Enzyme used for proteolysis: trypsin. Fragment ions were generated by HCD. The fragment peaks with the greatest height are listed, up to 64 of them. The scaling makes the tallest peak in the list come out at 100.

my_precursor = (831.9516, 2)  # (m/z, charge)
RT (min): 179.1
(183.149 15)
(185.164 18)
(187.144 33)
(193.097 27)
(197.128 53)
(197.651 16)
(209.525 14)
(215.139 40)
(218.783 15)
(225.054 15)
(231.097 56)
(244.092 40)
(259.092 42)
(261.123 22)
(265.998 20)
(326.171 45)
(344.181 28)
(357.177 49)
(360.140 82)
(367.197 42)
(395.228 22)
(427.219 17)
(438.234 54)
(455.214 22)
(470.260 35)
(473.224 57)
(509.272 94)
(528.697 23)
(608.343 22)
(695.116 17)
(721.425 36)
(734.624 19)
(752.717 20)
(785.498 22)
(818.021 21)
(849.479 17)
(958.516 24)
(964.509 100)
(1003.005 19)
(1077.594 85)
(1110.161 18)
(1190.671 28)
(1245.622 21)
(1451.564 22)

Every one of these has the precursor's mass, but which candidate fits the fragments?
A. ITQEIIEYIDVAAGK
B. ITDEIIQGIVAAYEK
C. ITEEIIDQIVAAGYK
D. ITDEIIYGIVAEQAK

(C)
Matched b and y ion counts: 1 for A, 1 for B, 12 for C and 1 for D.

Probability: 99%
Fragment matches: [(367.197, "y3"), (438.234, "y4"), (509.272, "y5"), (608.343, "y6"), (721.425, "y7"), (849.479, "y8"), (964.509, "y9"), (1077.594, "y10"), (1190.671, "y11"), (215.139, "b2"), (344.181, "b3"), (473.224, "b4"), (197.128, "b2-H2O"), (326.171, "b3-H2O"), (455.214, "b4-H2O"), (187.144, "a2"), (231.097, "int. TE"), (244.092, "int. DQ"), (259.092, "int. EE"), (357.177, "int. IDQ"), (360.140, "int. TEE"), (470.260, "int. IIDQ")]